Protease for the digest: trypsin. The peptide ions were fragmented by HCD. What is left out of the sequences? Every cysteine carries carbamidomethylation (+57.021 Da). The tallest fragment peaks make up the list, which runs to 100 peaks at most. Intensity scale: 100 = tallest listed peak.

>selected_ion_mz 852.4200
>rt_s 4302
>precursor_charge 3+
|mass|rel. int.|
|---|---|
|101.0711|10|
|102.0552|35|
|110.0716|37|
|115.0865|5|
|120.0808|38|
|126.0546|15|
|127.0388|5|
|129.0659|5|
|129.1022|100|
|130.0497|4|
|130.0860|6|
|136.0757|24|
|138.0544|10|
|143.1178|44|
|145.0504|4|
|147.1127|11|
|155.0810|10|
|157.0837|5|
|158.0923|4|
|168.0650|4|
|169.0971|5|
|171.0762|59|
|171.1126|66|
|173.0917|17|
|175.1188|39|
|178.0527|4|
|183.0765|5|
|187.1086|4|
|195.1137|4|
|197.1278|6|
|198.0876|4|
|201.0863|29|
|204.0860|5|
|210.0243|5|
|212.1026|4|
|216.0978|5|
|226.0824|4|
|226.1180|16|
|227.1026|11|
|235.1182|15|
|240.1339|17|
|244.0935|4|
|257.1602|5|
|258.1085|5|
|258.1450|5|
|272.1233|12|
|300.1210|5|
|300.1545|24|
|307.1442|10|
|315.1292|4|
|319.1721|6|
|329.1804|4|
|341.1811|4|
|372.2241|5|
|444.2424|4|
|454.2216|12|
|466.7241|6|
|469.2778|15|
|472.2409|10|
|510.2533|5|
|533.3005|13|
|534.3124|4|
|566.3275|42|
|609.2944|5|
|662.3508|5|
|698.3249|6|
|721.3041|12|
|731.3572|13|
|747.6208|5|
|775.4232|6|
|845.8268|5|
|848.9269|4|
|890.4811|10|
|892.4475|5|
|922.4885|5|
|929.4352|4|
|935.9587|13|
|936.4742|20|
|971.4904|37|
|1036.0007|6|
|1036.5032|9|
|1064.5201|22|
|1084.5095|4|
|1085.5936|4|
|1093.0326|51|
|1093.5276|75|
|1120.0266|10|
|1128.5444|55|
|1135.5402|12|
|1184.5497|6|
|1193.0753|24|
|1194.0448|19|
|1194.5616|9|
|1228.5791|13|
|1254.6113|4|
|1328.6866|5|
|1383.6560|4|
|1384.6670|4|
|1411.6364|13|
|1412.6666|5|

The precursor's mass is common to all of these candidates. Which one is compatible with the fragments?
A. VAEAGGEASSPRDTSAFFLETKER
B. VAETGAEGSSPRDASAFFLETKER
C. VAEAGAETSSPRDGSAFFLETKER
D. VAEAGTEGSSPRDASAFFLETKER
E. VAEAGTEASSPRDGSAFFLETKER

Answer A: VAEAGGEASSPRDTSAFFLETKER. Counting the matched b and y ions gives 18 for A, 10 for B, 12 for C, 12 for D and 12 for E.

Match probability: 99%
Fragment annotation:
102.0552	immonium E
120.0808	immonium F
143.1178	a2
158.0923	y1-NH3
171.1126	b2
175.1188	y1
226.0824	int(GGE-H2O)
244.0935	int(GGE)
258.1085	int(EAG)
272.1233	int(AEA)
300.1545	b3
315.1292	int(EAGG)
533.3005	y4
662.3508	y5
775.4232	y6
848.9269	y14++
892.4475	y15++
922.4885	y7
935.9587	y16++
971.4904	y17++
1036.0007	y18++
1036.5032	y18++ isotope
1064.5201	y19++
1084.5095	y20-NH3++
1093.0326	y20++
1093.5276	y20++ isotope
1120.0266	y21-NH3++
1128.5444	y21++
1184.5497	y22-NH3++
1193.0753	y22++
1228.5791	y23++
1328.6866	y11